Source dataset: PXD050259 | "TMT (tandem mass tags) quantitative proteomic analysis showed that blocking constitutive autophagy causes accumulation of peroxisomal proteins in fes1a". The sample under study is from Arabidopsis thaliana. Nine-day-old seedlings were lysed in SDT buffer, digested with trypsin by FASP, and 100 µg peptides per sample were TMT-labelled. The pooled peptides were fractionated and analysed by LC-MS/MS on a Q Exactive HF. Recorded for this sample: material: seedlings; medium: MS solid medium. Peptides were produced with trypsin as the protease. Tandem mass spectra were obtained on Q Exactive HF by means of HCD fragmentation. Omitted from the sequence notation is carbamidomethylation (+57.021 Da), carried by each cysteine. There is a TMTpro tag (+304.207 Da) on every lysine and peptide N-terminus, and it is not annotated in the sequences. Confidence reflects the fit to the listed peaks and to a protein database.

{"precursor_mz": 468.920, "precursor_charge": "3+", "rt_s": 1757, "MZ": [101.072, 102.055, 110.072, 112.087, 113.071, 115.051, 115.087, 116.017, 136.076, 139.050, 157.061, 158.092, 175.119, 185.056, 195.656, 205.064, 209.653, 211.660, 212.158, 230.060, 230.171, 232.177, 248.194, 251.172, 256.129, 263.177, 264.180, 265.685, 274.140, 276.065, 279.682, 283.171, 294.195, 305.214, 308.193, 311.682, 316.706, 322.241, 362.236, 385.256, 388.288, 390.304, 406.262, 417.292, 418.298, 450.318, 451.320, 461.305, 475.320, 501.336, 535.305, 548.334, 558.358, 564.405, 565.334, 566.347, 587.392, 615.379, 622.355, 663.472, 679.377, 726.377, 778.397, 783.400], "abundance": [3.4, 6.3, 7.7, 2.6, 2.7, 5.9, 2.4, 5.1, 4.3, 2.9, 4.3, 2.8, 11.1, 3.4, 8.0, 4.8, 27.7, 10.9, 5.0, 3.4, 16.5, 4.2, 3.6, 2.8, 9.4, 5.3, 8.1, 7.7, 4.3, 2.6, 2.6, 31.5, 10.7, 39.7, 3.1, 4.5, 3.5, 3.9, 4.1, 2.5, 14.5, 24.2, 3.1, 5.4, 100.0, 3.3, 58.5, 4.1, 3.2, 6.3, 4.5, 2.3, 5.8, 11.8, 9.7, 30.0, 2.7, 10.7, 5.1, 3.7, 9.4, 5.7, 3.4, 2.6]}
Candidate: IM[Oxidation]GGCDK
Match probability: 0.99
Elemental formula: C46[13C]14H103N11[15N]4O18S2
Calculated mass: 1403.7398 Da
Explained intensity: 50%
Bond coverage: 6 of 6
Measured neutral mass: 1403.738 Da
Order not shown by the fragments: none
Ion assignments: 305.214 -> intact tag, 390.304 -> a1, 418.298 -> b1, 451.320 -> y1, 501.336 -> b2-CH4SO, 548.334 -> y2-H2O, 558.358 -> b3-CH4SO, 565.334 -> b2, 566.347 -> y2, 615.379 -> b4-CH4SO, 622.355 -> b3, 679.377 -> b4, 726.377 -> y3, 783.400 -> y4